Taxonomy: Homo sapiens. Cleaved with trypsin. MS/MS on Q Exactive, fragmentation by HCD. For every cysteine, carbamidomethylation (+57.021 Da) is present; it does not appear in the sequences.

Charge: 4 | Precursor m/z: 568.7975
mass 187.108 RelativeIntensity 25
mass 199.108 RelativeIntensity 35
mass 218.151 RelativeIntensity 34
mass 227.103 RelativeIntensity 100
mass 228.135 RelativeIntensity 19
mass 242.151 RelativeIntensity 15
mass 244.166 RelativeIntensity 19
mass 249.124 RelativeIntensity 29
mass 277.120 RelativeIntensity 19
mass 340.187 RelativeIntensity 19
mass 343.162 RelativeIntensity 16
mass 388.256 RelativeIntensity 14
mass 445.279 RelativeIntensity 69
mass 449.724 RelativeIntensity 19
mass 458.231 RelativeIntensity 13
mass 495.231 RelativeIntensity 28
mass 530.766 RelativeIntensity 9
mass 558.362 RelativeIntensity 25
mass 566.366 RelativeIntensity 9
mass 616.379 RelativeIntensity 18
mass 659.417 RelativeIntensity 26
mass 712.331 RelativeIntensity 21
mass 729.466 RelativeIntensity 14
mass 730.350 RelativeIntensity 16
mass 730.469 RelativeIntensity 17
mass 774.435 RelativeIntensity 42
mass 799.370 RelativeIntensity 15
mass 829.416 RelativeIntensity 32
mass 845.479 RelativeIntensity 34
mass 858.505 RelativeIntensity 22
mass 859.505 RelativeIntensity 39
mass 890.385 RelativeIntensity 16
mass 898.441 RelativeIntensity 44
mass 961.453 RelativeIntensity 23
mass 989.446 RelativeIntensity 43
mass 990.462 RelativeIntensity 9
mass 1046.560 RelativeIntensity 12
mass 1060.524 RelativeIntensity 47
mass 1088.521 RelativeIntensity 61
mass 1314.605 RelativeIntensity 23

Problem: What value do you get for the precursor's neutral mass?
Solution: 2271.161 Da, obtained as 4 × (m/z − 1.00728).

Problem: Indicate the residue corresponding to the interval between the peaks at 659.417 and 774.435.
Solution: Between the peaks lies a gap of 115.018, matching aspartate (D), for which the residue mass is 115.027.

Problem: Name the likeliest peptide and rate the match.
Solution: VSSGRDLNCVPEIADTLGAVAK
How sure: high, 99%

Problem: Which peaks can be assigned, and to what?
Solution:
b2	187.108
int PE-CO	199.108
y2	218.151
int PE	227.103
int LN	228.135
int LGA	242.151
int PEI	340.187
int DLN	343.162
y4	388.256
y5	445.279
b9^2	495.231
y6	558.362
y7	659.417
y8	774.435
b8	829.416
y9	845.479
a9	961.453
b9	989.446
a10	1060.524
b10	1088.521
b12	1314.605

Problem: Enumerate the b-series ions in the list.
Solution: b2, b8, b9, b10 and b12.